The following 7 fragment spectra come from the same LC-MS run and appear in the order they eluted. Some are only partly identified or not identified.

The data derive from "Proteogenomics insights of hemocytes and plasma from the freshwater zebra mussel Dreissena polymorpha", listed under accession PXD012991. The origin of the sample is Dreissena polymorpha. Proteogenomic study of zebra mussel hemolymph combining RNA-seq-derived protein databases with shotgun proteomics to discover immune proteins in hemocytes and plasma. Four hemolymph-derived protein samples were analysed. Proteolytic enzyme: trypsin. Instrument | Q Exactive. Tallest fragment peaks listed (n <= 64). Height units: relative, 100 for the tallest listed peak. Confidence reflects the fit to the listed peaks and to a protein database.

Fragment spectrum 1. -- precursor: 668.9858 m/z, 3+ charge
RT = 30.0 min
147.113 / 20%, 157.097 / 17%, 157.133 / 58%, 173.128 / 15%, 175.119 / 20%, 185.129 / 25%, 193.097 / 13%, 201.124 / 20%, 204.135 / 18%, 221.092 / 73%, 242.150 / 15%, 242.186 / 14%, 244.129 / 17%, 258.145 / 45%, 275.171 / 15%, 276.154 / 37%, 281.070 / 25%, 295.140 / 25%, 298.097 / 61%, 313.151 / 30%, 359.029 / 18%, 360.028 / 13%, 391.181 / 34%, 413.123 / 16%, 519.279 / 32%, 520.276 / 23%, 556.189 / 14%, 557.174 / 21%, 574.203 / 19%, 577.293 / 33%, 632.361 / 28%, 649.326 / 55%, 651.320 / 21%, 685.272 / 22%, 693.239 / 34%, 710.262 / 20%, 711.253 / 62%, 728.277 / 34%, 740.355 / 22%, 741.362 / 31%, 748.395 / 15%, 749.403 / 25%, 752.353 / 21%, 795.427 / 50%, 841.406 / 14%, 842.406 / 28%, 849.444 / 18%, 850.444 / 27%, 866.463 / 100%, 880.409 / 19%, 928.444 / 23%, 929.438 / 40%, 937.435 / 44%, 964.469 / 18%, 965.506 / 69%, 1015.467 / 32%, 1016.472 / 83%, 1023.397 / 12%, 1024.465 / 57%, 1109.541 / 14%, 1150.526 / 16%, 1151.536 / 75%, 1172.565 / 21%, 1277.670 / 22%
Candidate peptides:
1) C(cam)HDGSK(carb)PSQVAYLKDEK (90%)
Protein: Coronin (DPMN_178952, A0A9D4EDQ1)
Ions assigned:
  147.113 y1
  276.154 y2
  391.181 y3
  519.279 y4
  632.361 y5
  795.427 y6
  866.463 y7
  1277.670 y11
  298.097 b2
  413.123 b3
  557.174 b5
  728.277 b6
  258.145 y2-H2O
  849.444 y7-NH3
  710.262 b6-H2O
  711.253 b6-NH3
  1023.397 b9-NH3
  295.140 int(PSQ-H2O)
  313.151 int(PSQ)
  520.276 int(YLKD)

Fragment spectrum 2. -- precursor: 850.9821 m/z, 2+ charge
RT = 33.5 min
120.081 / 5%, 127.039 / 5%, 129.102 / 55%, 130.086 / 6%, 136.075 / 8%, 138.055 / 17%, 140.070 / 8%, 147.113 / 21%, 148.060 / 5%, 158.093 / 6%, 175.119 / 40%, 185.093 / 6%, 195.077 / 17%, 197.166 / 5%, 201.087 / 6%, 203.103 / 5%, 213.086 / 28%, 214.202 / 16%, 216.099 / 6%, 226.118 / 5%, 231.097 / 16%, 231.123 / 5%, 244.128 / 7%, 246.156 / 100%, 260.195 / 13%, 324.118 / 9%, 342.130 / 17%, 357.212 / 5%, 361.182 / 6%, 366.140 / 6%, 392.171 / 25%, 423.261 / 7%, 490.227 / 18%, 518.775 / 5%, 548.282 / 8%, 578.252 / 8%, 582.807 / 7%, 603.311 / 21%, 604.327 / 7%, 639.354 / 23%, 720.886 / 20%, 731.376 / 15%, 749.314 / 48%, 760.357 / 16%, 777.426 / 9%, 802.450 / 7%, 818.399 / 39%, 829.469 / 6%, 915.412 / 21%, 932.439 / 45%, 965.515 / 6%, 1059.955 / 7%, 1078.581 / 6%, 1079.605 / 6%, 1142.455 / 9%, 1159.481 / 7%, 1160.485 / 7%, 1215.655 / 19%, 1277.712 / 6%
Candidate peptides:
1) KIDKHLYHELYLK via the M+1 peak (98%)
Protein: Ribosomal protein L19 (DPMN_022613, A0A9D4NQE4)
Ions assigned:
  147.113 y1
  260.195 y2
  423.261 y3
  802.450 y6
  965.515 y7
  1078.581 y8
  1215.655 y9
  357.212 b3
  582.807 b9++
  1277.712 b10
  639.354 b10++
  720.886 b11++
  777.426 b12++
  129.102 y1-H2O
  130.086 y1-NH3
  136.075 immonium Y

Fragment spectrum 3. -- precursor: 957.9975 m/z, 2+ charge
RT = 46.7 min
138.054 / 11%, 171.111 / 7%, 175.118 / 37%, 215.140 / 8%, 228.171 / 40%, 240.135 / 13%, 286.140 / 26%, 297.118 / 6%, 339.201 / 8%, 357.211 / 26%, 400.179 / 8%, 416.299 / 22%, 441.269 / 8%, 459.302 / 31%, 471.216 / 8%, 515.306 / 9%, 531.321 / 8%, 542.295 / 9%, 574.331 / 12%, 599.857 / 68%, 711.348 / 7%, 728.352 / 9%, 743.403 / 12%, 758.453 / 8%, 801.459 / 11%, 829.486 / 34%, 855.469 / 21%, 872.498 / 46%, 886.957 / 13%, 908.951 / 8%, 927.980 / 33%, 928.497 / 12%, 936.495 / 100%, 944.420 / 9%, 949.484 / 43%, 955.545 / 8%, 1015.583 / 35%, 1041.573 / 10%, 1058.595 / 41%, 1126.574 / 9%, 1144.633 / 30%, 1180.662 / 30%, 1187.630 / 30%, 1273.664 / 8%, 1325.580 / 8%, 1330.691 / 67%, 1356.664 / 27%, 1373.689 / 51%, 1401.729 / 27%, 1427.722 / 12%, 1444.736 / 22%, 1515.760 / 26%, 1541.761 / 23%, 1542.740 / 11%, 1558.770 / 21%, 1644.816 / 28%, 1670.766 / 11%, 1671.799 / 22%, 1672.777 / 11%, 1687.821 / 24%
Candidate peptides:
1) VKENAGEESVANLDK(carb)LR (85%)
Protein: succinate dehydrogenase (DPMN_021450, A0A9D4NM66)
Ions assigned:
  175.118 y1
  459.302 y3
  574.331 y4
  801.459 y6
  872.498 y7
  1058.595 y9
  1187.630 y10
  1373.689 y12
  1444.736 y13
  1558.770 y14
  1687.821 y15
  228.171 b2
  357.211 b3
  542.295 b5
  728.352 b7
  944.420 b9
  855.469 y7-NH3
  1041.573 y9-NH3
  1356.664 y12-NH3
  1427.722 y13-NH3
  1541.761 y14-NH3
  1670.766 y15-NH3
  339.201 b3-H2O
  949.484 prec-NH3++
  171.111 int(VA)

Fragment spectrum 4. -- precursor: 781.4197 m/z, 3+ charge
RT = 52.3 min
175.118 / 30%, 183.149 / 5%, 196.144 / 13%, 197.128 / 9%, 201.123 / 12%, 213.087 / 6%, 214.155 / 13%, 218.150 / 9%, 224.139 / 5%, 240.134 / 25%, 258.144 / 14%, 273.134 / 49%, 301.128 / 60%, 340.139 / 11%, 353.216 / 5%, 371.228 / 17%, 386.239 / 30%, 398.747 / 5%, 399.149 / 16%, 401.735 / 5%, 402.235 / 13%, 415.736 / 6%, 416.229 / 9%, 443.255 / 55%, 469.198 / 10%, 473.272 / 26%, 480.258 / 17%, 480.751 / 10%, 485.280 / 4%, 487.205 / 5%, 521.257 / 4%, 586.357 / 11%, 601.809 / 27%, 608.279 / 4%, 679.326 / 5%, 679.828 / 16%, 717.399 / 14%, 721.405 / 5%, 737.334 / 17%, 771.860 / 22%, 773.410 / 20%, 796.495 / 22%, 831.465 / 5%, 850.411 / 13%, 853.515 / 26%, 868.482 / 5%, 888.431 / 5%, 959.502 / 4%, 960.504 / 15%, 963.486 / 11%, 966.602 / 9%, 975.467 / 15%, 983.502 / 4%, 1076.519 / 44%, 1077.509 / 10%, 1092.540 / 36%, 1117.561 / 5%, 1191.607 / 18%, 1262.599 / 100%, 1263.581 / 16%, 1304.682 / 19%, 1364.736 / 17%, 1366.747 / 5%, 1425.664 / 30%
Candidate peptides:
1) QLKVNAGHEPDADLGPLISPAAK via the M+1 peak (80%)
2) QLKVN(deam)AGHEPDADLGPLISPAAK (5%)
Either deamidation, or the instrument picked a heavier isotope.
Protein: methylmalonate-semialdehyde dehydrogenase (CoA acylating) (DPMN_094828, A0A9D4L5R8)
Ions assigned for the first candidate:
  218.150 y2
  386.239 y4
  473.272 y5
  586.357 y6
  796.495 y8
  398.747 y8++
  853.515 y9
  966.602 y10
  1364.736 y14
  201.123 y2-NH3
  224.139 b2-H2O
  353.216 b3-NH3
  415.736 b8-H2O++
  416.229 b8-NH3++
  959.502 b9-H2O
  960.504 b9-NH3
  480.258 b9-H2O++
  480.751 b9-NH3++
  679.326 b13-H2O++
  679.828 b13-NH3++
  214.155 a2
  240.134 int(PAA)
  399.149 int(PDAD)

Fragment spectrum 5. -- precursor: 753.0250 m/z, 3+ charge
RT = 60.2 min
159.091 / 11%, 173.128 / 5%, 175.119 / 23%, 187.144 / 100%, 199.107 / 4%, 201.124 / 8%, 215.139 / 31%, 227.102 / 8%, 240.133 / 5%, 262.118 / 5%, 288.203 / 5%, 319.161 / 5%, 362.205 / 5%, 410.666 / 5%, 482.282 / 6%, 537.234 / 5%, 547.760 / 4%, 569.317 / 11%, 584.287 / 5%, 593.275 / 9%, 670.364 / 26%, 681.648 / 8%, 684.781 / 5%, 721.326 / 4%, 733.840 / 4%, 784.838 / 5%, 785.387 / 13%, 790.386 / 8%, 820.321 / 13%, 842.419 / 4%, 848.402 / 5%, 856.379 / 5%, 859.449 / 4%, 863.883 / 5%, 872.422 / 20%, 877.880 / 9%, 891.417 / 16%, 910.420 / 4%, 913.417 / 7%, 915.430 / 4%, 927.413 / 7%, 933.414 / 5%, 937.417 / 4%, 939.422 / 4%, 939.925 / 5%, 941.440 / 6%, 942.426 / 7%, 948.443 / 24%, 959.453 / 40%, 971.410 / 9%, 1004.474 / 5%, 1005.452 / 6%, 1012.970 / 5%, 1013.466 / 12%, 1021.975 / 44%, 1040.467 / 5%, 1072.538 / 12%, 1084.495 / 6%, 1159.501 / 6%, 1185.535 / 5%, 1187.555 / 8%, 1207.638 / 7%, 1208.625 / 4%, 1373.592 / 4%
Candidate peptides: no confident match

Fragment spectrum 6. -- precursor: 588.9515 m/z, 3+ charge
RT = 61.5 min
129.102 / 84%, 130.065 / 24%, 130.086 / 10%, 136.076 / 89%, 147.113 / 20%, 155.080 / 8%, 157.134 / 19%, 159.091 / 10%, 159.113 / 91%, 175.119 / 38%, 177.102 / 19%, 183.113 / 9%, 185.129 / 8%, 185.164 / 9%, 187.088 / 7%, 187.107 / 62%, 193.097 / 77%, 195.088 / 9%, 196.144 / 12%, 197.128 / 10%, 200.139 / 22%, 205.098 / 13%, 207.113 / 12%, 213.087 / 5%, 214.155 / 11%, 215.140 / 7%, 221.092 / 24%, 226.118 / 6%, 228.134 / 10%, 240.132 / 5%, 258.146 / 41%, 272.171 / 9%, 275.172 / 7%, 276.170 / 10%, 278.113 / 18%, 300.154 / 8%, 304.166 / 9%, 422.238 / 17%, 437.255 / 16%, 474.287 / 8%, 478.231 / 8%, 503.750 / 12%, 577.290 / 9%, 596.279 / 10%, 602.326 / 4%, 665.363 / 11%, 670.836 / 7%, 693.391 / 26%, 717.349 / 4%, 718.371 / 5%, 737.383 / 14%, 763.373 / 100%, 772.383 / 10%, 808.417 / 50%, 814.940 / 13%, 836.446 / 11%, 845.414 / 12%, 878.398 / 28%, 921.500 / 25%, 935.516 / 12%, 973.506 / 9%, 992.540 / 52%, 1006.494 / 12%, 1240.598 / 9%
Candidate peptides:
1) GYGFVSFKDPNDYVR via the M+1 peak (99%)
Protein: RNA-binding protein 42 (DPMN_176341, A0A9D4E838)
Ions assigned:
  175.119 y1
  437.255 y3
  763.373 y6
  878.398 y7
  1006.494 y8
  503.750 y8++
  577.290 y9++
  1240.598 y10
  772.383 y13++
  221.092 b2
  278.113 b3
  193.097 a2
  304.166 int(GFV)
  478.231 int(SFKD)
  136.076 immonium Y

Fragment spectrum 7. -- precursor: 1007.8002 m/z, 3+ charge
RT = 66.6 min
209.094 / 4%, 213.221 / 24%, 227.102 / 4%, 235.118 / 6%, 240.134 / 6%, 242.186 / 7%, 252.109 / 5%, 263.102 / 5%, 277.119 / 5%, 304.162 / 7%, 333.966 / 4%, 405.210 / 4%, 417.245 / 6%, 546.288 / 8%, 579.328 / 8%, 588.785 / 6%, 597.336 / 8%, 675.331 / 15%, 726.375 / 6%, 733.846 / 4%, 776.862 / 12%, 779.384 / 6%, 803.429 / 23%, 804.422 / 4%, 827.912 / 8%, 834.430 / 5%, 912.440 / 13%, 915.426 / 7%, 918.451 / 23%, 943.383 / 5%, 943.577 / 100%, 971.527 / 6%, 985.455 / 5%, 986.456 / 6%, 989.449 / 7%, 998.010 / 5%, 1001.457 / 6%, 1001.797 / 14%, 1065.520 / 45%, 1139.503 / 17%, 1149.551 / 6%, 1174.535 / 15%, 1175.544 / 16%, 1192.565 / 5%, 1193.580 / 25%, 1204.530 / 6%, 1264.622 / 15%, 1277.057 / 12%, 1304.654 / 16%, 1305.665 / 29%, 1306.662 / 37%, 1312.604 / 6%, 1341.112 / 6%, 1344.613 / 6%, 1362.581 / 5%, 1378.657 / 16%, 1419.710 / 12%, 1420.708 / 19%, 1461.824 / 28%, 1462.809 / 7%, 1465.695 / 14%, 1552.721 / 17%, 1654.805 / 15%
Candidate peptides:
1) EPIKFEGEFDFESSNAQFDKEEIER via the M+1 peak (99%)
Protein: Uncharacterized protein (DPMN_170367, A0A9D4DW72)
Ions assigned:
  304.162 y2
  417.245 y3
  546.288 y4
  675.331 y5
  803.429 y6
  918.451 y7
  1065.520 y8
  1193.580 y9
  1264.622 y10
  1378.657 y11
  1465.695 y12
  1552.721 y13
  776.862 y13++
  1277.057 y21++
  1341.112 y22++
  227.102 b2
  1192.565 b10
  588.785 y9-NH3++
  209.094 b2-H2O
  597.336 b5-H2O
  726.375 b6-H2O
  912.440 b8-H2O
  1174.535 b10-H2O
  1001.457 prec-H2O+++
  1001.797 prec-NH3+++
  242.186 int(IK)
  263.102 int(FD)
  277.119 int(FE)
  405.210 int(KFE)
  1175.544 b10-H2O 13C